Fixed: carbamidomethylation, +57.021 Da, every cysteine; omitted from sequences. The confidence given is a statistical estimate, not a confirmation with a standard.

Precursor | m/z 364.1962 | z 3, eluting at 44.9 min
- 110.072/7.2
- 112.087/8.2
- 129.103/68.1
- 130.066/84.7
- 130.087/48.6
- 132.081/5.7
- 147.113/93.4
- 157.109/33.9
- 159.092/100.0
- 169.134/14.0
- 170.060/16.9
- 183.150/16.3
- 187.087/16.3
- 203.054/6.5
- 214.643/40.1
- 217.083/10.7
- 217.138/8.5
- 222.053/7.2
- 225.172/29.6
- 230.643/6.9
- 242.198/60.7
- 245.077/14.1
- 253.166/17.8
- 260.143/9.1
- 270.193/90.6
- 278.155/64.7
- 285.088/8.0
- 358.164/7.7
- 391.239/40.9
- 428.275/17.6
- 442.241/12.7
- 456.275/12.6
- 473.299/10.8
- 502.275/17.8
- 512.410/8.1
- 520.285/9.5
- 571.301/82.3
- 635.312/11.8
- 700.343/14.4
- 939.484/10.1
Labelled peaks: 147.113 (y1) | 278.155 (y2) | 391.239 (y3) | 520.285 (y4) | 635.312 (y5) | 270.193 (b2) | 456.275 (b3) | 571.301 (b4) | 700.343 (b5) | 129.103 (y1-H2O) | 130.087 (y1-NH3) | 260.143 (y2-H2O) | 502.275 (y4-H2O) | 253.166 (b2-NH3) | 242.198 (a2) | 428.275 (a3) | 217.083 (internal DE-CO) | 245.077 (internal DE) | 358.164 (internal DEL) | 112.087 (imm(R-NH3)) | 159.092 (imm(W))
Candidate peptides:
1. RLWDELMK (confident)
Modifications: none
Elemental formula: C49H79N13O13S
Mass error: +2.4 ppm
Bonds covered: 6 of 7
Protein: Leucine-rich repeat-containing protein 41 (LRRC41, Q15345)
Residues: 105-112
Precursor neutral mass: 1089.567 Da

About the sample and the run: Sample origin: Homo sapiens. Proteolysis: trypsin. Spectra were acquired by HCD fragmentation.